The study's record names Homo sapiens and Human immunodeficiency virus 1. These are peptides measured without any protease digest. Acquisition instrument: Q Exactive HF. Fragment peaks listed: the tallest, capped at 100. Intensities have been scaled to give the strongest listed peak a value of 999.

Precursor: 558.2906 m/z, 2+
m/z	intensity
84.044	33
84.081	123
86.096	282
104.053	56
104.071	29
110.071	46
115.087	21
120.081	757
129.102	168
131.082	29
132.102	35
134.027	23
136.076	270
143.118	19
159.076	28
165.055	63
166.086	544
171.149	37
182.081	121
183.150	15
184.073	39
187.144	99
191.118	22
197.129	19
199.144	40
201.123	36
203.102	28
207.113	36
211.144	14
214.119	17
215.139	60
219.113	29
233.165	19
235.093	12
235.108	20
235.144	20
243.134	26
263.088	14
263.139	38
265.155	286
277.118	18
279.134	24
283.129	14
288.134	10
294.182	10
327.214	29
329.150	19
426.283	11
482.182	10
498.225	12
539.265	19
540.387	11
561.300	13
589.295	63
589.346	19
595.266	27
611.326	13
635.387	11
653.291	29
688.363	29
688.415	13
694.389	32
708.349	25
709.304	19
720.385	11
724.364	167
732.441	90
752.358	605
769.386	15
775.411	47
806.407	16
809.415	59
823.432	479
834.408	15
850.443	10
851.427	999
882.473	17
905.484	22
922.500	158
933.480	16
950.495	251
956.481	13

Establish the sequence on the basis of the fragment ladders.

The neutral mass calculated from the precursor m/z 558.2906 and charge 2+ is 1114.567 Da.

Reading the b ions from the N-terminus, with a proton (1.007) as the start:
b(n) 327.214: +326.207 = an open gap
b(n) 589.295: +262.081 = a gap that may be D + F, or D + M(+15.99), or M + M (this step gives no order)
b(n) 752.358: +163.063 = Y
b(n) 851.427: +99.069 = V
b(n) 950.495: +99.068 = V
Remaining mass between the last b ion and MH+ - H2O: 147.07 = F

Sequence with mass gaps: (326.207 Da)(262.081 Da)YVVF.

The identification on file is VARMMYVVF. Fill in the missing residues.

326.207 = VAR (calculated 326.207)
262.081 = MM (calculated 262.081)
Total: 1114.567 Da calculated, 1114.567 Da from the precursor.

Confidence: near certain, 99%
Identified fragments: 166.09 [y1], 265.16 [y2], 327.21 [b3], 589.30 [b5], 752.36 [b6], 851.43 [b7], 950.50 [b8], 834.41 [b7-NH3], 143.12 [a2], 561.30 [a5], 724.36 [a6], 823.43 [a7], 922.50 [a8], 171.15 [VV-CO internal], 199.14 [VV internal], 235.09 [MM-CO internal], 235.14 [YV-CO internal], 263.09 [MM internal], 263.14 [YV internal], 104.05 [imm. M], 120.08 [imm. F], 136.08 [imm. Y]